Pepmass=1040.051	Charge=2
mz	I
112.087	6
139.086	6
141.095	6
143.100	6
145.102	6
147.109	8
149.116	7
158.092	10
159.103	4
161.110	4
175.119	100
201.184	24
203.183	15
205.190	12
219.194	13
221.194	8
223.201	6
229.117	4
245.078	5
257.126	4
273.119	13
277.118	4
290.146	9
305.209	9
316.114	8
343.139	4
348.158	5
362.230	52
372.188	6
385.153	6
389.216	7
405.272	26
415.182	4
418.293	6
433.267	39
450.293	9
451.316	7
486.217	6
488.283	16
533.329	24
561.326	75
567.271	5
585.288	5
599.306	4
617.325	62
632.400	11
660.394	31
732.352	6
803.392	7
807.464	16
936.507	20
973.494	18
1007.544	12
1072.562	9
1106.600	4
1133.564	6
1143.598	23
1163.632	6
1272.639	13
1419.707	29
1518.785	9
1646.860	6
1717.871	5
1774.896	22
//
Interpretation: (itraq8)-GAQVFEAVGLADEVVDR
Confidence: almost certain
Molecular formula: C84[13C]7H147N24[15N]O30
Protein match: glutamate synthase (ferredoxin) (GltX, B7GAZ5)
Residues: 828-844
Organism: Phaeodactylum tricornutum
Observed mass: 2078.087 Da
What each peak is: 175.119 is y1; 561.326 is b3; 617.325 is y5; 362.230 is b1; 433.267 is b2; 660.394 is b4; 1419.707 is y13; 405.272 is a2; 533.329 is a3; 1143.598 is y11; 936.507 is b6; 973.494 is y9; 488.283 is y4; 807.464 is b5; 1272.639 is y12; 273.119 is y2-NH3; 1007.544 is b7; 632.400 is a4; 158.092 is y1-NH3; 1518.785 is y14; 1072.562 is y10; 290.146 is y2; 316.114 is internal ADE; 803.392 is y7; 389.216 is y3; 372.188 is y3-NH3; 112.087 is imm(R-NH3); 732.352 is y6; 1163.632 is b9; 1717.871 is y16; 245.078 is internal DE; 229.117 is internal EV; 277.118 is internal FE; 415.182 is internal ADEV; 1106.600 is b8; 599.306 is y5-H2O

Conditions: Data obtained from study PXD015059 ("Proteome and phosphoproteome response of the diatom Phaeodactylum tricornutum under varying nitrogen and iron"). The sample was obtained from Phaeodactylum tricornutum. Recorded for this sample: material: cells. For digestion, trypsin was used. These spectra were measured on LTQ Orbitrap Velos.